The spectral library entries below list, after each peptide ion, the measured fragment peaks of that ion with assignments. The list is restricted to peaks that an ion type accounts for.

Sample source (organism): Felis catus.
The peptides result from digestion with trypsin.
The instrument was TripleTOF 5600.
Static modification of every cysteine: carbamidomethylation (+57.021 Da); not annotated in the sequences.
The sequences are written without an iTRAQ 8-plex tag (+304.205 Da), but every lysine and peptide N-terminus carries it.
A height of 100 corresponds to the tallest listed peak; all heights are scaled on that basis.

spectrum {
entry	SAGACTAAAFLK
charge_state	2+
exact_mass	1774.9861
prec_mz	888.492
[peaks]
305.208 (28) tag ion
392.242 (36) b1
445.271 (16) b2-H2O
451.314 (100) y1
463.275 (18) b2
520.298 (20) b3
564.407 (13) y2
591.338 (21) b4
711.474 (16) y3
751.363 (12) b5
782.495 (12) y4
852.396 (16) b6
923.442 (15) b7
924.559 (14) y6
994.495 (15) b8
1065.515 (40) b9
1212.577 (16) b10
1256.703 (12) y9
1313.741 (16) y10
1325.669 (26) b11
}
Posterior probability: 99%

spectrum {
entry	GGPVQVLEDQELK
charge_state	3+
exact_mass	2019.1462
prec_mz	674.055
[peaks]
101.071 (6) immonium Q
215.138 (6) internal LE-CO
243.134 (8) internal LE
244.092 (9) internal DQ
258.108 (5) internal QE
305.210 (13) tag ion
362.232 (17) b1
373.134 (6) internal EDQ
419.253 (78) b2
451.316 (49) y1
516.305 (14) b3
564.403 (37) y2
587.381 (34) a4
615.373 (11) b4
693.440 (11) y3
743.434 (100) b5
804.461 (7) y4-NH3
842.504 (7) b6
936.528 (6) y5
955.580 (9) b7
1065.560 (6) y6
1199.652 (5) b9
}
Posterior probability: 99%

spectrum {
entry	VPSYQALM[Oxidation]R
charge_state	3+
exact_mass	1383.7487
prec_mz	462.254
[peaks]
136.076 (73) immonium Y
158.093 (12) y1-NH3
175.119 (27) y1
305.210 (29) tag ion
363.163 (4) internal YQA
371.240 (16) y3-CH4SO
376.285 (18) a1
404.279 (100) b1
435.236 (7) y3
442.277 (49) y4-CH4SO
476.214 (4) internal PSYQ
506.274 (16) y4
570.335 (40) y5-CH4SO
570.357 (15) b3-H2O
588.362 (9) b3
634.340 (6) y5
733.391 (25) y6-CH4SO
733.419 (5) b4-H2O
797.390 (4) y6
820.425 (32) y7-CH4SO
}
Posterior probability: 99%

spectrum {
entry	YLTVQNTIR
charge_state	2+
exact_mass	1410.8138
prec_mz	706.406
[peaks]
136.077 (22) immonium Y
175.120 (57) y1
305.209 (34) tag ion
440.281 (14) a1
468.271 (59) b1
581.345 (11) b2
631.339 (10) y5
730.422 (16) y6
831.458 (33) y7
944.543 (50) y8
1107.572 (100) b7-NH3
}
Posterior probability: 99%

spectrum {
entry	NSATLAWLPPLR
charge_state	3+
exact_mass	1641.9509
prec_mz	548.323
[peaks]
158.090 (13) y1-NH3
159.090 (94) immonium W
175.119 (54) y1
183.149 (16) internal LP-CO
211.142 (12) internal LP
271.177 (11) y2-NH3
368.229 (17) y3-NH3
385.252 (14) y3
419.253 (37) b1
465.274 (22) y4-NH3
482.309 (100) y4
506.285 (30) b2
577.318 (22) b3
595.395 (19) y5
660.368 (41) b4-H2O
678.369 (51) b4
781.473 (27) y6
791.468 (18) b5
852.493 (15) y7
862.497 (17) b6
}
Posterior probability: 99%

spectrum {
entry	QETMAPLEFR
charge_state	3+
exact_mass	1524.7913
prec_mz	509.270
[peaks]
104.053 (18) immonium M
158.089 (33) y1-NH3
175.118 (83) y1
305.162 (40) y2-NH3
322.187 (100) y2
433.270 (51) b1
451.238 (20) y3
534.313 (17) a2
562.309 (62) b2
645.361 (40) b3-H2O
661.365 (15) y5
732.399 (40) y6
794.414 (16) b4
863.454 (24) y7
}
Posterior probability: 99%